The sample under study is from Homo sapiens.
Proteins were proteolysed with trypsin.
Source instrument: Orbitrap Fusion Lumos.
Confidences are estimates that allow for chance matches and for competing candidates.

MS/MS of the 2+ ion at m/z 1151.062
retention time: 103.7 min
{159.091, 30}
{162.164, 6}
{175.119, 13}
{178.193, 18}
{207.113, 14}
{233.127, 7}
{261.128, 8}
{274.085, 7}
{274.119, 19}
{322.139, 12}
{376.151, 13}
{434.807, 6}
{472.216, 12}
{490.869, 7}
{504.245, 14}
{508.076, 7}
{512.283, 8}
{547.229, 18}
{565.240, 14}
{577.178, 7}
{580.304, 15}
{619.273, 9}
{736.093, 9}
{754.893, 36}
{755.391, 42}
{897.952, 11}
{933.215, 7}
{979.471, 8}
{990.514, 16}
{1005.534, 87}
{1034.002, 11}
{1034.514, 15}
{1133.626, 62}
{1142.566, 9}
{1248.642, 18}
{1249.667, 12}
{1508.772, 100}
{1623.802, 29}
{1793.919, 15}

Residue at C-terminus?
It is arginine (R).

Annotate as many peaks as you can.
ion	m/z
y(1) +R	175.119
y(4) +YIE	580.304
y(8)	1005.534
y(9) +K	1133.626
y(10) +D	1248.642
y(12) +PY	1508.772
y(12)(2+)	754.893
y(13) +D	1623.802
y(15) +GI	1793.919
y(16)(2+) +W	990.514
y(17)(2+) +S	1034.002
b(3) +SFS	322.139
b(5) +WG	565.240
b(5)-H2O	547.229
a(2)	207.113
precursor-NH3(2+)	1142.566
int(SW)	274.119
int(DPY)	376.151
int(WGID)	472.216
int(PYDK)	504.245
immonium W	159.091
y(12)(2+)+i	755.391

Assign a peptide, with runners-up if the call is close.
SFSWGIDPYDKPNTIYIER, very strong

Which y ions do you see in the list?
y1, y4, y8, y9, y10, y12, y13, y15, y16 and y17.

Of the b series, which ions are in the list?
b3 and b5.

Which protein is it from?
Sortilin-related receptor (SORL1, Q92673), residues 250 to 268.

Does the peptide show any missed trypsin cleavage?
No, none.